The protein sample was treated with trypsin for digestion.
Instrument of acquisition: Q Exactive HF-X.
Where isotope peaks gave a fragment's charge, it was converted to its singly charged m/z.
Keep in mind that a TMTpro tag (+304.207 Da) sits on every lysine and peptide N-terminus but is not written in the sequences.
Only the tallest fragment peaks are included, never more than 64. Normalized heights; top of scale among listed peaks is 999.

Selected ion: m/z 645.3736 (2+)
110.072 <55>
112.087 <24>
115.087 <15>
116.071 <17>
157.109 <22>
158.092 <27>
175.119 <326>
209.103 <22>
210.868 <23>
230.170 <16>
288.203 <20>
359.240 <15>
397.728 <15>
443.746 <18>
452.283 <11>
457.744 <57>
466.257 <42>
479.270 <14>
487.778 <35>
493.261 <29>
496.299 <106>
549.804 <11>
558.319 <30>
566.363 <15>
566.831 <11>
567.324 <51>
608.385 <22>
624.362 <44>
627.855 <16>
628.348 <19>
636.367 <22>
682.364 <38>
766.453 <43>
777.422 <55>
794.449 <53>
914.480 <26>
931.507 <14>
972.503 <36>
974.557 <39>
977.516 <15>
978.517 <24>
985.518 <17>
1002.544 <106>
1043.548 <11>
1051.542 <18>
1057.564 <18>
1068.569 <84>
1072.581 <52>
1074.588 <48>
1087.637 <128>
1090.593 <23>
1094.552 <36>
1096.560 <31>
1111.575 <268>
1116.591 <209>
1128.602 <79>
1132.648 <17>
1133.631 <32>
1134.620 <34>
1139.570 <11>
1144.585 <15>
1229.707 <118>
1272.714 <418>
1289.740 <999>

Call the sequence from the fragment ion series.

For precursor m/z 645.3736 and charge 2+: neutral mass 1288.733 Da.

y ladder from the C-terminus, baseline water + proton = 19.018:
y1 175.119: +156.101 = R
y2 288.203: +113.084 = L/I
y3 359.240: +71.037 = A
y4 496.299: +137.059 = H
y ion 682.364: +186.065 = possibly W, or A + D, or E + G (order not shown)
Mass difference, last y ion to MH+: 607.38 = possibly F + R, after taking off the terminal +304.21 (order not shown)

The b series is read from the N-terminus and starts from a proton (1.007):
b1 452.283: +451.276 = F with the terminal +304.21
b2 608.385: +156.102 = R
b ion 794.449: +186.064 = possibly W, or A + D, or E + G (order not shown)
b ion 931.507: +137.058 = H
b ion 1002.544: +71.037 = A
Difference between MH+ less water and the last b ion: 269.19 = possibly L/I + R (order not shown)

That gives FR[gap 186.064]HALR; these steps do not settle the rest. L is written for L/I.

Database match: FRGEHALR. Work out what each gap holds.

186.064 = GE (calculated 186.064)
Peptide mass: 1288.732 Da (calculated).

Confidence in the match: very high
Fragment matches:
- imm(H), 110.07
- imm(R-NH3), 112.09
- y1-H2O, 157.11
- y1-NH3, 158.09
- y1, 175.12
- y2, 288.20
- y3, 359.24
- b4^2+, 397.73
- b1, 452.28
- b5-NH3^2+, 457.74
- b5^2+, 466.26
- y4-NH3, 479.27
- b6-NH3^2+, 493.26
- y4, 496.30
- b7-NH3^2+, 549.80
- b7^2+, 558.32
- b2, 608.39
- parent-H2O^2+, 636.37
- y6, 682.36
- a4, 766.45
- b4-NH3, 777.42
- b4, 794.45
- b5-NH3, 914.48
- b5, 931.51
- b6-NH3, 985.52
- b6, 1002.54
- parent, 1289.74